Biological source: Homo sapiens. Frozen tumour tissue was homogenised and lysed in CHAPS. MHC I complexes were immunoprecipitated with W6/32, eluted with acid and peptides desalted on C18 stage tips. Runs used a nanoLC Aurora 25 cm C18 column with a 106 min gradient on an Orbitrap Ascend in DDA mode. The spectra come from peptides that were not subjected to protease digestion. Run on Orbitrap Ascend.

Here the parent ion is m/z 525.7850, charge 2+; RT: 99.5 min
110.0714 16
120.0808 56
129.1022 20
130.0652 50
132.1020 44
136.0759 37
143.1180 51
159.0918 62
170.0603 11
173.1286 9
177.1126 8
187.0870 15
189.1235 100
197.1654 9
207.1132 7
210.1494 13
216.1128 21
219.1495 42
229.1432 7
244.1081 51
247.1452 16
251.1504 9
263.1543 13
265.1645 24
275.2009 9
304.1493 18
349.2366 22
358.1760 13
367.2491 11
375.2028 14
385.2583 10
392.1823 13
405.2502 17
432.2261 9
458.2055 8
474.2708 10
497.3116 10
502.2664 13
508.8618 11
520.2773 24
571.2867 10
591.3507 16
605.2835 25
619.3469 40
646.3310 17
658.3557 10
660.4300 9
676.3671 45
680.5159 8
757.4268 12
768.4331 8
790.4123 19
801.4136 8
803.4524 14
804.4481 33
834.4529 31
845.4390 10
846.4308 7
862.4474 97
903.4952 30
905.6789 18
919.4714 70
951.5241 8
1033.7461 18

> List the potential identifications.
KYLDVGWGL
Probability correct: 99%

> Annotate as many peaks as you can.
132.1020	y1
136.0759	imm. Y
159.0918	imm. W
189.1235	y2
216.1128	GW-CO internal
244.1081	GW internal
375.2028	y3
392.1823	YLD internal
405.2502	b3
432.2261	y4
458.2055	DVGW internal
502.2664	b4-H2O
520.2773	b4
591.3507	a5
619.3469	b5
658.3557	b6-H2O
676.3671	b6
834.4529	a7
862.4474	b7
919.4714	b8

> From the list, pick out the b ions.
b3, b4, b5, b6, b7 and b8.

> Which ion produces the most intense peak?
Assignment for m/z 189.1235: y2, i.e. the last 2 residues (GL), charge 1+.

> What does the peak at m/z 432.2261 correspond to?
m/z: 432.2261 | Ion: y4 | Description: the last 4 residues (GWGL), charge 1+

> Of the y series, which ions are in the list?
y1, y2, y3 and y4.